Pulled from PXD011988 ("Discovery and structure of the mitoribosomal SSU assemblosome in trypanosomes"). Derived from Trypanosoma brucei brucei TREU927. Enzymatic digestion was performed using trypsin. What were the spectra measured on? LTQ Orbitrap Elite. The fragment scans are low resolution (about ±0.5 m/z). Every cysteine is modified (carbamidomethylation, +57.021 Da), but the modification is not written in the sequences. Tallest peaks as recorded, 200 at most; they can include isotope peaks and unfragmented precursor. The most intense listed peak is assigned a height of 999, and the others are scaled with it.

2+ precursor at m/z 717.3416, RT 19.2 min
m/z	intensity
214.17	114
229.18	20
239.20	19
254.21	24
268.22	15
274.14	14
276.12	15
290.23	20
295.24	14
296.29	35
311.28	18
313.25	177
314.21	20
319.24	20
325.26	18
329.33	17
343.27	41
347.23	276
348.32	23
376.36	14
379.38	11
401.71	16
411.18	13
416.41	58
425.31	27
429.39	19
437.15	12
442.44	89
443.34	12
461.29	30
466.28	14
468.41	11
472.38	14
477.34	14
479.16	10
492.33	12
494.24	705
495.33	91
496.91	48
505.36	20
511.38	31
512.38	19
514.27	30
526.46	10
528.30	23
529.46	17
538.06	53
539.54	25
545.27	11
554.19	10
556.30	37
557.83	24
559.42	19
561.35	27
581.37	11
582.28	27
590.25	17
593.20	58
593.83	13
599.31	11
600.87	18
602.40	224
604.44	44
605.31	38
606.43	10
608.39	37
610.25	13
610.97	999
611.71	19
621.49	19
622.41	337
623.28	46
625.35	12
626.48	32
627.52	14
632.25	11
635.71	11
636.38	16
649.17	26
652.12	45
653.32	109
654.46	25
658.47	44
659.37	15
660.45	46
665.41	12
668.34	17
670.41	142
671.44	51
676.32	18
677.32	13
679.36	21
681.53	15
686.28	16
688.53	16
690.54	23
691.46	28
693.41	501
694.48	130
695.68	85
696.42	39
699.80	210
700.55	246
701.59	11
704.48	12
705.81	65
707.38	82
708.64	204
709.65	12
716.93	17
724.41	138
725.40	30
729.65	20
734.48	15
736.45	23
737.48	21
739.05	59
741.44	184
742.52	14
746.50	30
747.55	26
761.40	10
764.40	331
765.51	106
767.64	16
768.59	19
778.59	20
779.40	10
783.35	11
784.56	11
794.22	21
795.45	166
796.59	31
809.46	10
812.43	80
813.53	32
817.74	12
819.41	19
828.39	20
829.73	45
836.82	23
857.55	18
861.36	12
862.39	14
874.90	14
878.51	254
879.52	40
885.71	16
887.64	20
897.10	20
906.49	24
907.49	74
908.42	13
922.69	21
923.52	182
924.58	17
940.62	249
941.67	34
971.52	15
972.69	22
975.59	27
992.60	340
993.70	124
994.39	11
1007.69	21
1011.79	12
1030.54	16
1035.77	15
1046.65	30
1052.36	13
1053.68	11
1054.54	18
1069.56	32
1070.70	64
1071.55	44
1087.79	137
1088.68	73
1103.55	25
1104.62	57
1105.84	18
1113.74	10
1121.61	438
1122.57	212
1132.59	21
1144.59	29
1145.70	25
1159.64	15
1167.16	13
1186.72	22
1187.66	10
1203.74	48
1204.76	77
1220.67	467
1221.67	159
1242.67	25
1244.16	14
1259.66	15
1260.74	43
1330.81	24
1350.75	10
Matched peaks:
m/z 214.17: b2
m/z 296.29: b3-NH3
m/z 313.25: b3
m/z 347.23: y3
m/z 425.31: b4-NH3
m/z 442.44: b4
m/z 443.34: b4 isotope
m/z 494.24: y4
m/z 495.33: y4 isotope
m/z 528.30: a5
m/z 556.30: b5
m/z 561.35: y10^2+
m/z 604.44: y5-H2O
m/z 610.97: y11^2+
m/z 622.41: y5
m/z 623.28: y5 isotope
m/z 653.32: b6-NH3
m/z 654.46: b6-NH3 isotope
m/z 660.45: y12^2+
m/z 670.41: b6
m/z 671.44: b6 isotope
m/z 693.41: y6
m/z 694.48: y6 isotope
m/z 708.64: prec-H2O^2+
m/z 724.41: b7-NH3
m/z 725.40: b7-NH3 isotope
m/z 741.44: b7
m/z 742.52: b7 isotope
m/z 746.50: y7-H2O
m/z 764.40: y7
m/z 765.51: y7 isotope
m/z 795.45: b8-NH3
m/z 796.59: b8-NH3 isotope
m/z 812.43: b8
m/z 813.53: b8 isotope
m/z 878.51: y8
m/z 879.52: y8 isotope
m/z 923.52: b9-NH3
m/z 924.58: b9-NH3 isotope
m/z 940.62: b9
m/z 941.67: b9 isotope
m/z 975.59: y9-NH3
m/z 992.60: y9
m/z 993.70: y9 isotope
m/z 1069.56: b10-H2O
m/z 1103.55: y10-H2O
m/z 1104.62: y10-NH3
m/z 1121.61: y10
m/z 1122.57: y10 isotope
m/z 1144.59: b11
m/z 1145.70: b11 isotope
m/z 1220.67: y11
m/z 1221.67: y11 isotope
m/z 1242.67: b12-NH3
Candidates:
1. NVVENNAAQFGDR, probability 0.99
Matched intensity: 67% | Cleavages seen: 11 of 12 | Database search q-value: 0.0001 | Precursor neutral mass: 1432.669 Da | Residues the ladder does not order: D12-R13